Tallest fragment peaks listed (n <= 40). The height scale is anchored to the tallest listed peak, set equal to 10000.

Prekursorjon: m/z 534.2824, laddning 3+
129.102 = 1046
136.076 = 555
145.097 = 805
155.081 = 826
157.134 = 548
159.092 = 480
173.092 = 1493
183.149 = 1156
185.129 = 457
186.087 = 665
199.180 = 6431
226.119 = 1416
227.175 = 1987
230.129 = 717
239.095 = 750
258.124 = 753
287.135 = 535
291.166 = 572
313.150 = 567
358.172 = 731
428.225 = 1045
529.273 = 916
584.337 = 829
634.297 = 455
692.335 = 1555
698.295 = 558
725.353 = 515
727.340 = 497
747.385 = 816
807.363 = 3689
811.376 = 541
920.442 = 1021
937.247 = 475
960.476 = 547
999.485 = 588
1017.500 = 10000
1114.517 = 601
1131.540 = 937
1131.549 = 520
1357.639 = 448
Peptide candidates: {"IIATANPIDYTHSGK": "99%"}
Chemical formula: C71H113N19O23
Error: -0.2 ppm
Intensity explained: 79%
Bonds covered: 9 of 14
Source protein: Putative Mg-chelatase subunit (NVIE_008220, A0A060HIB4)
Protein positions: 281-295
Species: Nitrososphaera viennensis
Peak annotations: 129.102 (y1-H2O), 136.076 (imm. Y), 145.097 (int AT-CO), 155.081 (int AT-H2O), 157.134 (int IA-CO), 173.092 (int AT), 185.129 (int IA), 186.087 (int AN), 199.180 (a2), 227.175 (b2), 287.135 (int TAN), 291.166 (y3), 358.172 (int ATAN), 428.225 (y4), 529.273 (y5), 584.337 (b6), 692.335 (y6), 727.340 (int PIDYTH), 807.363 (y7), 920.442 (y8), 999.485 (y9-H2O), 1017.500 (y9), 1114.517 (y10-NH3), 1131.540 (y10), 1357.639 (y13-NH3)

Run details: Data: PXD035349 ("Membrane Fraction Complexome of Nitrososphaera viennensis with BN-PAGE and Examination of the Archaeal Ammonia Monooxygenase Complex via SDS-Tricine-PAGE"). organism=Nitrososphaera viennensis EN76. Experimental condition: strain: EN76; material: membrane fraction; medium: freshwater medium with ammonium chloride and pyruvate; setting: continuous bioreactor culture; extract: n-dodecyl-beta-D-maltoside solubilised membrane proteins, gel bands. The protease used was trypsin. The instrument used was Q Exactive HF. Where isotope peaks gave a fragment's charge, it was converted to its singly charged m/z.